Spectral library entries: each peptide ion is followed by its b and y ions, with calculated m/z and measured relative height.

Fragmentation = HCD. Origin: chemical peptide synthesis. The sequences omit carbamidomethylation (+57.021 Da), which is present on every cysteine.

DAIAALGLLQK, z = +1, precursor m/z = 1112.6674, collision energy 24
m=725.419;h=100 (b8)
m=838.503;h=69 (b9)
m=612.335;h=40 (b7)
m=558.361;h=38 (y5)
m=997.640;h=20 (y10)
m=966.562;h=20 (b10)
m=671.445;h=20 (y6)
m=555.314;h=18 (b6)
m=742.482;h=18 (y7)
m=388.255;h=16 (y3)
m=501.340;h=15 (y4)
m=813.519;h=15 (y8)
m=442.230;h=12 (b5)
m=275.171;h=4 (y2)

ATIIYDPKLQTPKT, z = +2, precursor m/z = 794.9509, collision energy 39
m=345.213;h=100 (y3)
m=173.092;h=93 (b2)
m=912.551;h=92 (y8)
m=286.176;h=78 (b3)
m=248.160;h=49 (y2)
m=446.261;h=37 (y4)
m=687.404;h=25 (y6)
m=399.260;h=24 (b4)
m=456.779;h=22 (y8(2+))
m=574.320;h=17 (y5)
m=1190.642;h=14 (y10)
m=1027.578;h=11 (y9)
m=815.499;h=10 (y7)
m=1303.726;h=8 (y11)
m=408.253;h=4 (y7(2+))
m=1015.582;h=3 (b9)
m=120.066;h=3 (y1)
m=677.350;h=3 (b6)
m=652.366;h=2 (y11(2+))
m=514.293;h=1 (y9(2+))
m=1143.641;h=1 (b10)

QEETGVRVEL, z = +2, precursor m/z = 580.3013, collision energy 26
m=672.404;h=100 (y6)
m=902.494;h=84 (y8)
m=773.452;h=81 (y7)
m=516.314;h=56 (y4)
m=258.108;h=30 (b2)
m=514.754;h=26 (b9(2+))
m=132.102;h=23 (y1)
m=615.382;h=19 (y5)
m=1031.537;h=15 (y9)
m=387.151;h=11 (b3)
m=387.229;h=10 (y7(2+))
m=261.145;h=6 (y2)
m=360.213;h=4 (y3)
m=899.458;h=4 (b8)
m=800.390;h=3 (b7)
m=1028.501;h=3 (b9)
m=451.751;h=2 (y8(2+))
m=644.289;h=2 (b6)
m=488.199;h=2 (b4)

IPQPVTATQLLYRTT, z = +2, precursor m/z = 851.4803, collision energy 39
m=1363.758;h=100 (y12)
m=1167.637;h=44 (y10)
m=211.144;h=24 (b2)
m=1066.589;h=23 (y9)
m=995.552;h=22 (y8)
m=1266.705;h=16 (y11)
m=653.362;h=14 (y5)
m=894.504;h=13 (y7)
m=766.446;h=13 (y6)
m=540.278;h=12 (y4)
m=339.203;h=12 (b3)
m=1491.817;h=11 (y13)
m=377.214;h=9 (y3)
m=436.255;h=2 (b4)
m=1588.869;h=2 (y14)
m=682.383;h=2 (y12(2+))
m=221.113;h=1 (y2)

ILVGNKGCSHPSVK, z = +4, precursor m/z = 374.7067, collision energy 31
m=430.266;h=100 (y4)
m=585.788;h=65 (y11(2+))
m=871.409;h=60 (y8)
m=147.113;h=31 (y1)
m=500.256;h=29 (y9(2+))
m=227.175;h=21 (b2)
m=635.322;h=20 (y12(2+))
m=246.181;h=19 (y2)
m=333.213;h=19 (y3)
m=423.884;h=18 (y12(3+))
m=390.861;h=18 (y11(3+))
m=436.208;h=15 (y8(2+))
m=814.388;h=14 (y7)
m=654.357;h=14 (y6)
m=215.637;h=12 (y4(2+))
m=284.166;h=11 (y5(2+))
m=557.277;h=9 (y10(2+))
m=567.325;h=7 (y5)
m=999.504;h=6 (y9)
m=407.697;h=5 (y7(2+))
m=371.854;h=4 (y10(3+))
m=327.682;h=2 (y6(2+))
m=461.578;h=1 (y13(3+))

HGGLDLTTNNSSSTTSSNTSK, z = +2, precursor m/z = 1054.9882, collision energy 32
m=480.220;h=100 (b5)
m=195.088;h=96 (b2)
m=234.145;h=57 (y2)
m=536.267;h=47 (y5)
m=365.193;h=44 (b4)
m=623.299;h=43 (y6)
m=593.304;h=42 (b6)
m=335.193;h=30 (y3)
m=999.459;h=29 (y10)
m=252.109;h=27 (b3)
m=912.427;h=23 (y9)
m=724.347;h=23 (y7)
m=795.400;h=21 (b8)
m=449.235;h=20 (y4)
m=694.352;h=19 (b7)
m=1314.577;h=19 (y13)
m=825.395;h=18 (y8)
m=1415.625;h=18 (y14)
m=1023.485;h=17 (b10)
m=1200.534;h=16 (y12)
m=1516.672;h=15 (y15)
m=909.442;h=13 (b9)
m=147.113;h=13 (y1)
m=1629.756;h=12 (y16)
m=1086.491;h=10 (y11)

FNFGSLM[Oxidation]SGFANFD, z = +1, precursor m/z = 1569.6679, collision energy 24
m=1436.630;h=100 (b13)
m=1289.562;h=83 (b12)
m=904.351;h=77 (y8)
m=1175.519;h=68 (b11)
m=1104.467;h=67 (y10)
m=1104.482;h=67 (b10)
m=1308.557;h=58 (y12)
m=813.360;h=45 (b7)
m=1017.435;h=39 (y9)
m=1161.488;h=29 (y11)
m=900.392;h=28 (b8)
m=757.315;h=16 (y7)
m=957.413;h=16 (b9)

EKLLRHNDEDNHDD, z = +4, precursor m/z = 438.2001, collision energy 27
m=615.201;h=100 (y5)
m=500.174;h=49 (y4)
m=386.131;h=42 (y3)
m=134.045;h=40 (y1)
m=249.072;h=35 (y2)
m=744.243;h=31 (y6)
m=503.775;h=31 (b8(2+))
m=498.219;h=25 (y12(3+))
m=336.186;h=23 (b8(3+))
m=389.240;h=23 (b6(2+))
m=539.585;h=11 (b13(3+))
m=540.917;h=10 (y13(3+))
m=379.200;h=8 (b9(3+))

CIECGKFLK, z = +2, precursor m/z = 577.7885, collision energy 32
m=147.113;h=100 (y1)
m=881.455;h=92 (y7)
m=752.412;h=43 (y6)
m=274.122;h=30 (b2)
m=260.197;h=21 (y2)
m=403.165;h=18 (b3)
m=592.382;h=17 (y5)
m=994.539;h=13 (y8)
m=895.380;h=12 (b7)
m=1008.464;h=10 (b8)
m=407.265;h=9 (y3)
m=497.773;h=9 (y8(2+))

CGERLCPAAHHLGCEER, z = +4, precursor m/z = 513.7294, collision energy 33
m=638.796;h=100 (y11(2+))
m=650.256;h=81 (y5)
m=763.340;h=75 (y6)
m=900.399;h=54 (y7)
m=631.293;h=52 (y16(3+))
m=450.703;h=51 (y7(2+))
m=616.287;h=31 (b5)
m=519.233;h=30 (y8(2+))
m=304.162;h=26 (y2)
m=590.270;h=24 (y10(2+))
m=426.200;h=19 (y11(3+))
m=554.751;h=19 (y9(2+))
m=612.286;h=19 (y15(3+))
m=175.119;h=17 (y1)
m=1015.445;h=15 (b9)
m=776.318;h=15 (b6)
m=388.663;h=13 (b6(2+))
m=503.203;h=12 (b4)
m=593.235;h=9 (y4)
m=308.647;h=9 (b5(2+))
m=252.105;h=8 (b4(2+))
m=569.272;h=7 (y14(3+))
m=576.755;h=7 (b10(2+))
m=1037.458;h=5 (y8)
m=472.707;h=5 (b8(2+))
m=218.059;h=5 (b2)
m=433.204;h=4 (y3)
m=718.812;h=2 (y12(2+))
m=430.526;h=2 (b11(3+))
m=437.189;h=2 (b7(2+))
m=1108.495;h=2 (y9)
m=645.285;h=2 (b11(2+))
m=1152.504;h=2 (b10)
m=297.121;h=1 (y4(2+))
m=944.408;h=1 (b8)
m=508.226;h=1 (b9(2+))
m=347.102;h=1 (b3)
m=479.543;h=1 (y12(3+))

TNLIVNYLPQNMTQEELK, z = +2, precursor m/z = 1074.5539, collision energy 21
m=1217.583;h=100 (y10)
m=1330.667;h=26 (y11)
m=1607.773;h=21 (y13)
m=931.525;h=21 (b8)
m=329.182;h=19 (b3)
m=442.266;h=17 (b4)
m=818.441;h=15 (b7)
m=1706.842;h=13 (y14)
m=541.334;h=10 (b5)
m=1493.730;h=10 (y12)
m=747.388;h=6 (y6)
m=655.377;h=4 (b6)
m=518.282;h=4 (y4)
m=216.098;h=4 (b2)
m=878.429;h=3 (y7)
m=992.472;h=3 (y8)
m=967.009;h=3 (y16(2+))
m=646.341;h=2 (y5)
m=260.197;h=2 (y2)
m=147.113;h=2 (y1)
m=1401.719;h=1 (b12)
m=389.239;h=1 (y3)
m=853.925;h=1 (y14(2+))
m=1819.926;h=1 (y15)
m=1120.530;h=1 (y9)